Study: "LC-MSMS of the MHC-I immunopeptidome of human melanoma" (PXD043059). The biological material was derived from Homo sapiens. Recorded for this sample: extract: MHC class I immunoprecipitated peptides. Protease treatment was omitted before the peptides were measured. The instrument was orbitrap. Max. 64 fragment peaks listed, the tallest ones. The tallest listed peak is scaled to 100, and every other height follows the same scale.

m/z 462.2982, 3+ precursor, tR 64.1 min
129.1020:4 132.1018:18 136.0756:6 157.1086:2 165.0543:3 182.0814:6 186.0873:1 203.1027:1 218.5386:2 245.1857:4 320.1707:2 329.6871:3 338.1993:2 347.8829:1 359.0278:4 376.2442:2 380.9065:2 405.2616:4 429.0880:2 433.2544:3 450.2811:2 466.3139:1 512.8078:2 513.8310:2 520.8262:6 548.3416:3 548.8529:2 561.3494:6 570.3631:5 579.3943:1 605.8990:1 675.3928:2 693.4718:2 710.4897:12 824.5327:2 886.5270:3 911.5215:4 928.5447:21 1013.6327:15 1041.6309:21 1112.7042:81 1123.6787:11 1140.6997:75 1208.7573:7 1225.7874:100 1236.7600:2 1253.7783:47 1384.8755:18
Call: RYIKNPRIVLL
Match probability: 99%
Theoretical neutral mass: 1383.8714 Da
Error: +1.0 ppm
Intensity explained: 88%
Cleavages seen: 8 of 10
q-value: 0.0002
Observed mass: 1383.873 Da
Residues the ladder does not order: R1-Y2, P6-R7
Annotation:
129.1020 4 ?
132.1018 18 y1+
136.0756 6 imm(Y)
157.1086 2 ?
165.0543 3 ?
182.0814 6 ?
186.0873 1 ?
203.1027 1 ?
218.5386 2 ?
245.1857 4 y2+
320.1707 2 b2+
329.6871 3 b5-NH3++
338.1993 2 b5++
347.8829 1 ?
359.0278 4 ?
376.2442 2 ?
380.9065 2 ?
405.2616 4 a3+
429.0880 2 ?
433.2544 3 b3+
450.2811 2 ?
466.3139 1 internal PRIV
512.8078 2 b8-NH3++
513.8310 2 ?
520.8262 6 ?
548.3416 3 ?
548.8529 2 ?
561.3494 6 b4+
570.3631 5 ?
579.3943 1 internal PRIVL
605.8990 1 ?
675.3928 2 b5+
693.4718 2 ?
710.4897 12 y6+
824.5327 2 y7+
886.5270 3 ?
911.5215 4 b7-NH3+
928.5447 21 b7+
1013.6327 15 a8+
1041.6309 21 b8+
1112.7042 81 a9+
1123.6787 11 b9-NH3+
1140.6997 75 b9+
1208.7573 7 ?
1225.7874 100 a10+
1236.7600 2 b10-NH3+
1253.7783 47 b10+
1384.8755 18 prec+